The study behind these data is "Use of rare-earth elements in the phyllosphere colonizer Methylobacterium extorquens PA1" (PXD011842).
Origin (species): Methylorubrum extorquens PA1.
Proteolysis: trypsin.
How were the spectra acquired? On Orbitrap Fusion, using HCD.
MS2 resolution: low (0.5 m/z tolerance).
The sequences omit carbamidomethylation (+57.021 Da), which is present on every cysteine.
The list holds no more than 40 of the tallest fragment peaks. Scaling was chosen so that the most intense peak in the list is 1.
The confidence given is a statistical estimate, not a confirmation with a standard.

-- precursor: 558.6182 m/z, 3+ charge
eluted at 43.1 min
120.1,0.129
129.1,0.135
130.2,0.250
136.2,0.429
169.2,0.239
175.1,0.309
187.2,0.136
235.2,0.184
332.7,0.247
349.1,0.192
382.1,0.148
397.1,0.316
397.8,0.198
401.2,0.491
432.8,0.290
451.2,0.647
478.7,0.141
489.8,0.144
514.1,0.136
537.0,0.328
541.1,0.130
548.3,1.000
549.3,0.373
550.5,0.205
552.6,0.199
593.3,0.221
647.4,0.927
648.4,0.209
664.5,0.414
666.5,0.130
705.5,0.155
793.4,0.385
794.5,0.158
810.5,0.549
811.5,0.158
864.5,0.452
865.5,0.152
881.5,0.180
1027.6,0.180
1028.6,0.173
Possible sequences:
  GRPAPGGAEAYVFPER (99%)
PTMs: none; Theoretical neutral mass: 1672.8322 Da; Bonds covered: 9 of 15; Protein: Alpha-2-macroglobulin family protein (KEC54_08140, A0AAX3WL24); Location: 532-547; Species: Methylorubrum extorquens; Precursor neutral mass: 1672.833 Da
Peaks accounted for:
* 548.3 = y4
* 647.4 = y5
* 810.5 = y6
* 401.2 = y3
* 864.5 = b10
* 136.2 = imm(Y)
* 664.5 = b8
* 793.4 = b9
* 549.3 = y4 iso1
* 397.1 = b9 2+
* 175.1 = y1
* 432.8 = b10 2+
* 332.7 = b8 2+
* 593.3 = b7
* 648.4 = y5 iso1
* 552.6 = precursor-H2O 3+
* 881.5 = y7
* 1027.6 = b11
* 811.5 = y6 iso1
* 794.5 = b9 iso1
* 865.5 = b10 iso1
* 382.1 = b4
* 514.1 = b11 2+
* 120.1 = imm(F)